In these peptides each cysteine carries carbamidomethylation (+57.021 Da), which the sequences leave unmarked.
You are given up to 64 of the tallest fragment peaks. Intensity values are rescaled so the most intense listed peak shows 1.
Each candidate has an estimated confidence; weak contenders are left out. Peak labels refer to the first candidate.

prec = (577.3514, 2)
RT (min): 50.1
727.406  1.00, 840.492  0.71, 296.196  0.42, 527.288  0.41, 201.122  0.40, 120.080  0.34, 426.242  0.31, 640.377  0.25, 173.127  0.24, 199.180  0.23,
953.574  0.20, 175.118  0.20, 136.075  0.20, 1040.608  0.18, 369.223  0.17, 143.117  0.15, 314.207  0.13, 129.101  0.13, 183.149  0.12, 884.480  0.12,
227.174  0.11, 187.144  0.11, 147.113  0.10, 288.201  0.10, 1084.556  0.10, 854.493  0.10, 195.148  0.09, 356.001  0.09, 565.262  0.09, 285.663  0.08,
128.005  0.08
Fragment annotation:
m/z 175.12: y(1) +R
m/z 369.22: y(3) +PP
m/z 426.24: y(4) +G
m/z 527.29: y(5) +T
m/z 640.38: y(6) +L
m/z 727.41: y(7) +S
m/z 840.49: y(8) +L
m/z 953.57: y(9) +I
m/z 1040.61: y(10) +S
m/z 201.12: b(2) +LS
m/z 314.21: b(3) +I
m/z 296.20: b(3)-H2O
m/z 173.13: a(2)
m/z 199.18: internal-IL-CO
m/z 227.17: internal-IL
Ranking:
* LSILSLTGPPR 99%
Mods: none
Elemental formula: C52H92N14O15
Theoretical neutral mass: 1152.6867 Da
Precursor mass error: +1.4 ppm

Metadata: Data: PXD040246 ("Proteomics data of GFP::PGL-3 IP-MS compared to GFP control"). Species of origin: Caenorhabditis elegans. The protein sample was treated with trypsin for digestion. Spectra from Orbitrap Exploris 480, fragmentation method HCD.